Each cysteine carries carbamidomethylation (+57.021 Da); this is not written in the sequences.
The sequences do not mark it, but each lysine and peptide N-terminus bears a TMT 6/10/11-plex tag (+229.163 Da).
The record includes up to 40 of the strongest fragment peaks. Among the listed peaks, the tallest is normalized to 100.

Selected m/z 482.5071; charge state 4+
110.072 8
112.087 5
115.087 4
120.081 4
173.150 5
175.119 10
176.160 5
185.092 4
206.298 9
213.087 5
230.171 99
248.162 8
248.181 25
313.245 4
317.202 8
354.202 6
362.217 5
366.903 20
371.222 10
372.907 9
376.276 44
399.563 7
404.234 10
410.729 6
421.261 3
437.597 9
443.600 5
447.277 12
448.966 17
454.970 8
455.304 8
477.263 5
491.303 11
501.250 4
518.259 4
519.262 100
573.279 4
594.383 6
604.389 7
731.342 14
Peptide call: SSDPDLRRS[+79.9663]LDK, probability 0.99
Modified residues: phosphorylation on S9; Elemental formula: C72[13C]8H138N21[15N]2O29P; Precursor mass error: +0.8 ppm; Protein match: Zinc finger C3H1 domain-containing protein (ZFC3H1, O60293); Species: Homo sapiens; Precursor neutral mass: 1925.999 Da
Peak labels: 376.276 [y1] | 491.303 [y2] | 604.389 [y3] | 399.563 [y7³⁺] | 317.202 [b1] | 404.234 [b2] | 519.262 [b3] | 731.342 [b5] | 501.250 [b3-H2O] | 112.087 [immonium R-NH3] | 230.171 [intact tag]

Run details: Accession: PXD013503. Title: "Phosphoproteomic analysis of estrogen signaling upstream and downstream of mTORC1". The material is from Homo sapiens. Experimental condition: strain: MCF-7; material: cells; mixed conditions: estrogen; estrogen plus rapamycin. The mass spectrometer used for acquisition was Q Exactive.